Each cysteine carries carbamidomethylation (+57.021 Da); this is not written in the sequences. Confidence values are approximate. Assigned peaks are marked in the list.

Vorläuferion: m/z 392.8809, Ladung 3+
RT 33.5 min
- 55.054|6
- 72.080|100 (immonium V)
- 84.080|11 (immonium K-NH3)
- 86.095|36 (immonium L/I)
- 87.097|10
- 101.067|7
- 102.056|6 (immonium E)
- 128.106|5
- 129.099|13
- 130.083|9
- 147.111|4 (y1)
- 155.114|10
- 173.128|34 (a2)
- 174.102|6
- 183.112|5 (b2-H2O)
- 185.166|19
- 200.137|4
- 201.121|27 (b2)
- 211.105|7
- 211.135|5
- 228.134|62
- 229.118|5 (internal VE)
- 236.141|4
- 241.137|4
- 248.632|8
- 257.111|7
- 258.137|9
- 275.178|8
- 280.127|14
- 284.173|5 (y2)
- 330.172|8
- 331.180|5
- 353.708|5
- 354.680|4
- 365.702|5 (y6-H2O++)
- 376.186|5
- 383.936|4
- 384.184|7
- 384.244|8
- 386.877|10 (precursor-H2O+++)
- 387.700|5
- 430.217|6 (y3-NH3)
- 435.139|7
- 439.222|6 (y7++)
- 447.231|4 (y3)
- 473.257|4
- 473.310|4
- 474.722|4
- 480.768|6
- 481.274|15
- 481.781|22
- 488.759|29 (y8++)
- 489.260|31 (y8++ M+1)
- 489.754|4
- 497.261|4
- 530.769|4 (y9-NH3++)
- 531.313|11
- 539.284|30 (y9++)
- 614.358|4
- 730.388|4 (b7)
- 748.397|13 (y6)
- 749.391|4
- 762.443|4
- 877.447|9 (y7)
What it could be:
#1 VTVESLTYHK 0.99
Matched intensity: 51%; Backbone bonds with an ion: 7 of 9; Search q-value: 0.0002; Measured neutral mass: 1175.621 Da; Order not shown by the fragments: S5-T7

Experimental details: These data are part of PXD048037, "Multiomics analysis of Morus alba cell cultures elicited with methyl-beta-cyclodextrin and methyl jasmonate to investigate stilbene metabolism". Sample species: Morus alba. The sample: material: suspension culture cells; extract: total protein, phenol extraction, tryptic digest; treatment: control (unelicited); time: 24 h. Cleavage enzyme: trypsin. Instrument: 6550 iFunnel Q-TOF LC/MS; fragmentation: CID.